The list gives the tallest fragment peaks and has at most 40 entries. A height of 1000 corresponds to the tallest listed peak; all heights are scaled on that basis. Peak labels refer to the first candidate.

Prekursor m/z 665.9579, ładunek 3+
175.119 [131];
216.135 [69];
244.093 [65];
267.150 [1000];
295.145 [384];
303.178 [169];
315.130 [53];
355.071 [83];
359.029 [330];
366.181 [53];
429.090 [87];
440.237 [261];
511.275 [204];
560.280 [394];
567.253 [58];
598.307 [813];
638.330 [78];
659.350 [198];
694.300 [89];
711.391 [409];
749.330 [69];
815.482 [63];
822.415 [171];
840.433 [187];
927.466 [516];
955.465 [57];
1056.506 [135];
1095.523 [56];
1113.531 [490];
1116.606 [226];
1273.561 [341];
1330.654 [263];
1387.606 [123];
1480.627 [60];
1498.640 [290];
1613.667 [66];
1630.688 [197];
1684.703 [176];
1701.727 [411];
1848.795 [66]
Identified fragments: [(175.119, "y(1)"), (244.093, "int(DQ)"), (267.150, "a(2)"), (295.145, "b(2)"), (303.178, "y(2)"), (315.130, "int(ADQ)"), (366.181, "b(3)"), (440.237, "y(3)"), (511.275, "y(4)"), (598.307, "y(5)"), (694.300, "y(12)^2"), (711.391, "y(6)"), (749.330, "y(13)-18^2"), (822.415, "y(7)-18"), (840.433, "y(7)"), (927.466, "y(8)"), (1056.506, "y(9)"), (1095.523, "y(10)-18"), (1113.531, "y(10)"), (1273.561, "y(11)"), (1387.606, "y(12)"), (1498.640, "y(13)-17"), (1613.667, "y(14)-17"), (1630.688, "y(14)"), (1684.703, "y(15)-17"), (1701.727, "y(15)"), (1848.795, "y(16)")]
Candidate: FFADQNC[Carbamidomethyl]GESEISAHQR
Confidence: very strong
Mods: carbamidomethylation on C7 | Calculated mass: 1994.8541 Da | Taxon: Enterobacter cloacae | Residues whose order the peaks leave open: D4-Q5

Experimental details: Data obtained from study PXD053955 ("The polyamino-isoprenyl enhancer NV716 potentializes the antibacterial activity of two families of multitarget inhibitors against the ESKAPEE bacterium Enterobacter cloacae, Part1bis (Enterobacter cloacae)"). The material is from Enterobacter cloacae. Conditions of this sample: strain: ATCC 23355; material: cell lysate; extract: streptavidin enrichment of click-labelled proteins. Digestion enzyme: trypsin. Tandem mass spectra were obtained on Q Exactive Plus. Processing: isotope clusters collapsed and converted to charge 1; other peaks left as measured.